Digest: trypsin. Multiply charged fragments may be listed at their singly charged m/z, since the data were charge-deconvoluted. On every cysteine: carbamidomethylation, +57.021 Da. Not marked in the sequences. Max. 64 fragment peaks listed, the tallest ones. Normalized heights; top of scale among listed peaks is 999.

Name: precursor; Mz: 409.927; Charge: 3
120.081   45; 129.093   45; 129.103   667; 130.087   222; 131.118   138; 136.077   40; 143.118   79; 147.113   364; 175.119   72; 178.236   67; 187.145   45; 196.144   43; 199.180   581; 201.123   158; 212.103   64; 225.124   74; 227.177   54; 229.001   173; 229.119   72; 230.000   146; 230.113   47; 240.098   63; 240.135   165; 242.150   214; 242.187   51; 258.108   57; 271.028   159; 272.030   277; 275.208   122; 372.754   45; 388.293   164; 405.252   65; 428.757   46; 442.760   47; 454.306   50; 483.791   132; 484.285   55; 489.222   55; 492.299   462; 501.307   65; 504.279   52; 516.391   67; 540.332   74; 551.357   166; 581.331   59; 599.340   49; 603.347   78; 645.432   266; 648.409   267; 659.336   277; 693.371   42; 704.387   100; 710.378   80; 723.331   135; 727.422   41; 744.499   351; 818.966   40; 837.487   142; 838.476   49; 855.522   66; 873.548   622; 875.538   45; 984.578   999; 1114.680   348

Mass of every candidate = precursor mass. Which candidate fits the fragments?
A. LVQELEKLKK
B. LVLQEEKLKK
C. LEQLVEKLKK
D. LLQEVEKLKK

D: LLQEVEKLKK. b and y ions matched: 6 for A, 7 for B, 9 for C and 12 for D.

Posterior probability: 0.99
Fragment assignments: y8-NH3 (984.578), y1-H2O (129.103), y7 (873.548), a2 (199.180), y8-H2O++ (492.299), y1 (147.113), y6 (744.499), y9 (1114.680), y5 (645.432), y1-NH3 (130.087), internal-LQ (242.150), y3 (388.293), internal-EV-CO (201.123), y2 (275.208), internal-EV (229.119), y4 (516.391), y7-H2O (855.522), y8++ (501.307), internal-QE-H2O (240.098), internal-QE (258.108), b4 (484.285), b2 (227.177), internal-KL (242.187), internal-QE-CO (230.113), y7-NH3++ (428.757), y6++ (372.754)